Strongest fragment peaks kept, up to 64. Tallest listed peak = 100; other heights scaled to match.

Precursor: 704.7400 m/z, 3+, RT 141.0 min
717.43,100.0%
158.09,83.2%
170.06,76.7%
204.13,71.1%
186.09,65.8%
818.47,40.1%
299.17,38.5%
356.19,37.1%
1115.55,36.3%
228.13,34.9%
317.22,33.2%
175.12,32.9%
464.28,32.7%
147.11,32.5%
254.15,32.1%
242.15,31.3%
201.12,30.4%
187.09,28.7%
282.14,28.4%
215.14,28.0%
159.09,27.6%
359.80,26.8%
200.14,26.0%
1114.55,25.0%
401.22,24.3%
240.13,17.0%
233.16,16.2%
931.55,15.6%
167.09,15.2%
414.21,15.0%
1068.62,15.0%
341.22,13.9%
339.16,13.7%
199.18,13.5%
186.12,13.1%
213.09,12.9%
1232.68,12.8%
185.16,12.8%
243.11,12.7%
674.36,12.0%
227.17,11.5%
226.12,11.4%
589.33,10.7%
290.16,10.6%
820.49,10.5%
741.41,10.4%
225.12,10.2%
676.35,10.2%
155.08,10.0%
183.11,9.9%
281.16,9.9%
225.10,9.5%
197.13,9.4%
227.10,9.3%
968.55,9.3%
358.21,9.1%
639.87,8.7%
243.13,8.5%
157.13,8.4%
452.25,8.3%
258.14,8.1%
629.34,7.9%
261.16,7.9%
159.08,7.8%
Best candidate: NALQNIILYHLTPGVFIGK via the M+1 peak - moderate, 75%; or NALQN[Deamidated]IILYHLTPGVFIGK - very weak, 10%; or NALQ[Deamidated]NIILYHLTPGVFIGK - very weak, 5%
Protein match: Periostin (POSTN, Q15063) | Protein positions: 557-575 | Protein's organism: Homo sapiens
Interpreted peaks (best match):
y1	147.11
a2	158.09
b2	186.09
y2-H2O	186.12
y2	204.13
int PGV	254.15
b3-H2O	281.16
b3-NH3	282.14
b3	299.17
y3	317.22
int NII	341.22
int LQN	356.19
int PGVF	401.22
int LYH	414.21
y4	464.28
y7	717.43
y8	818.47
y9	931.55
y10	1068.62

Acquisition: Sample source (organism): Homo sapiens. The sample: material: lymph node metastasis tissue; clinical group: metastatic melanoma; extract: tryptic peptides, SCX fractionated; method: nano-LC C18, Q Exactive top10 DDA; fraction: SCX fraction 500 mM KCl. Digested with trypsin. Precursor fragmentation: HCD.